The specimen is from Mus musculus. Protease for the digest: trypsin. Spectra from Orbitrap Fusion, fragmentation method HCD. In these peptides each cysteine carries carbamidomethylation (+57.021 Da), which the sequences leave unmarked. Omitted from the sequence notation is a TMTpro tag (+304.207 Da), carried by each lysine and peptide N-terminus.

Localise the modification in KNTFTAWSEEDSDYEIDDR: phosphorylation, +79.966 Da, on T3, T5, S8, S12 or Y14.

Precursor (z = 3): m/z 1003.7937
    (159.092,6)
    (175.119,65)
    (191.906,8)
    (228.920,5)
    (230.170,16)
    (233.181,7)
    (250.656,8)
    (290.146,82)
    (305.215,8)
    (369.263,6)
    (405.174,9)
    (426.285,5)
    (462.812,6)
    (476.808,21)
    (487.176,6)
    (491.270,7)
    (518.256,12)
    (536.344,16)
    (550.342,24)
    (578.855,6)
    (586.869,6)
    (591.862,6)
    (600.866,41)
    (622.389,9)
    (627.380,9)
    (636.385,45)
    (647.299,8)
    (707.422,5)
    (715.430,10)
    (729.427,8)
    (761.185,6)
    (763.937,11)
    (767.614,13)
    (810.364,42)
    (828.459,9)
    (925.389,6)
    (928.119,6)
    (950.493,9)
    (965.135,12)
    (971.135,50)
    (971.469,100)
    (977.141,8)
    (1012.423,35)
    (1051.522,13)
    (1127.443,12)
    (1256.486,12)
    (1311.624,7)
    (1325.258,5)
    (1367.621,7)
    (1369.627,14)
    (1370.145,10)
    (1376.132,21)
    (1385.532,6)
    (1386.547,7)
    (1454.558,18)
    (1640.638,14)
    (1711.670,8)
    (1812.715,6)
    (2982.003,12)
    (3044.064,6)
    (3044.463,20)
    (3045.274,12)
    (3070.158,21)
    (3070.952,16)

The ion evidence from b5++ at 600.866, b6++ at 636.385 and b7++ at 729.427 matches a modified S8 and not a modification on T5. For y8+ at 1012.423, y9+ at 1127.443 and y10+ at 1256.486, S8 gives a match and placement on S12 gives none. The modification must be on S8, not on T3, to fit b4++ at 550.342, b5++ at 600.866 and b6++ at 636.385. The modification sits at S8, so the peptide is KNTFTAWS(ph)EEDSDYEIDDR.

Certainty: secure
Peak identities: 159.092 W immonium | 175.119 y1+ | 290.146 y2+ | 305.215 tag ion | 369.263 b1++ | 405.174 y3+ | 426.285 b2++ | 476.808 b3++ | 518.256 y4+ | 550.342 b4++ | 591.862 b5-H2O++ | 600.866 b5++ | 627.380 b6-H2O++ | 636.385 b6++ | 647.299 y5+ | 729.427 b7++ | 763.937 b8-H3PO4++ | 810.364 y6+ | 828.459 b9-H3PO4++ | 925.389 y7+ | 950.493 b11-H3PO4++ | 971.135 p-H3PO4+++ | 971.469 p-H3PO4+++ isotope | 1012.423 y8+ | 1051.522 b13-H3PO4++ | 1127.443 y9+ | 1256.486 y10+ | 1311.624 b17-H3PO4++ | 1385.532 y11+ | 1386.547 y11+ isotope | 1454.558 y12-H3PO4+ | 1640.638 y13-H3PO4+ | 1711.670 y14-H3PO4+ | 1812.715 y15-H3PO4+